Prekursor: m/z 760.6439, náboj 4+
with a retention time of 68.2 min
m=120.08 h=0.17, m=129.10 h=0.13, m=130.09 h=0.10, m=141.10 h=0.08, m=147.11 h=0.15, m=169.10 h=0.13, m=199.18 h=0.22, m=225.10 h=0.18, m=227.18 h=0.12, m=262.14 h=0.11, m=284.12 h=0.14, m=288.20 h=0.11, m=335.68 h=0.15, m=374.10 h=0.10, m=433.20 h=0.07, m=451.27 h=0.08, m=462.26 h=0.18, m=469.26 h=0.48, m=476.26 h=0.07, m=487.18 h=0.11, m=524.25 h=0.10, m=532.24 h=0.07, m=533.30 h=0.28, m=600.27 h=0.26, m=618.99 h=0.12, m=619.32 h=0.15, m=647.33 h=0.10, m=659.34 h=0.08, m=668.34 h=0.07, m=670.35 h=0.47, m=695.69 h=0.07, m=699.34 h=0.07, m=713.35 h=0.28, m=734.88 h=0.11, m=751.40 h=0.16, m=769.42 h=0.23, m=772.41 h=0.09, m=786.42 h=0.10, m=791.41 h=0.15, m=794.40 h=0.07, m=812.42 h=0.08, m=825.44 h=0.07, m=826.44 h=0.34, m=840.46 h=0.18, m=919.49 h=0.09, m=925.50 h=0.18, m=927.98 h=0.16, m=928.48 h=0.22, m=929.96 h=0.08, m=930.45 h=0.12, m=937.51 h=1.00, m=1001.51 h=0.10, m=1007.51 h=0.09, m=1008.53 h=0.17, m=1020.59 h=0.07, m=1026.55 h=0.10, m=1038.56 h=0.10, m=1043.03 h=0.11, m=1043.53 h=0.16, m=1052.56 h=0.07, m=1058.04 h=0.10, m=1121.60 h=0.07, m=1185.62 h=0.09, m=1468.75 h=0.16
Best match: LLSHC[+45.9877]LLVTLASHHPADFTPAVHASLDK
Match confidence: 0.99
Close rivals: none
Modified residues: methylthio (MMTS) blocking on C5; Calculated mass: 3038.5470 Da; Precursor error: -0.2 ppm; Intensity explained: 83%; Neutral mass: 3038.546 Da; Residues the ladder does not order: S3-H4, L10-H14, P15-D17, S25-L26
What each peak is: {"120.08": "F immonium", "129.10": "y1-H2O", "130.09": "y1-NH3", "141.10": "internal PA-CO", "147.11": "y1", "169.10": "internal PA", "199.18": "a2", "225.10": "internal SH", "227.18": "b2", "262.14": "y2", "284.12": "internal PAD", "335.68": "y6++", "374.10": "internal SHC[+45.9877]", "433.20": "internal ASHH", "451.27": "b4", "462.26": "y4", "469.26": "y9++", "476.26": "internal PAVHA", "487.18": "internal LSHC[+45.9877]", "532.24": "internal PADFT", "533.30": "y5", "600.27": "b5", "618.99": "b17+++", "619.32": "b17+++ M+1", "670.35": "y6", "713.35": "b6", "734.88": "y14++", "769.42": "y7", "786.42": "b14++", "794.40": "y15-H2O++", "826.44": "b7", "840.46": "y8", "925.50": "b8", "927.98": "b17++", "928.48": "b17++ M+1", "937.51": "y9", "1001.51": "b18++", "1007.51": "y19++", "1008.53": "b9-H2O", "1026.55": "b9", "1038.56": "y10", "1043.03": "b19-H2O++", "1043.53": "b19-H2O++ M+1", "1058.04": "y20++", "1185.62": "y11", "1468.75": "y14"}

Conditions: Species sampled: Mus musculus. The sample: material: lacrimal gland; strain: BALB/c; health: healthy control; time: 38 weeks of age; extract: urea lysate, S-Trap tryptic digest. Digestion protease: trypsin. Which instrument and fragmentation? Orbitrap Fusion ETD and HCD.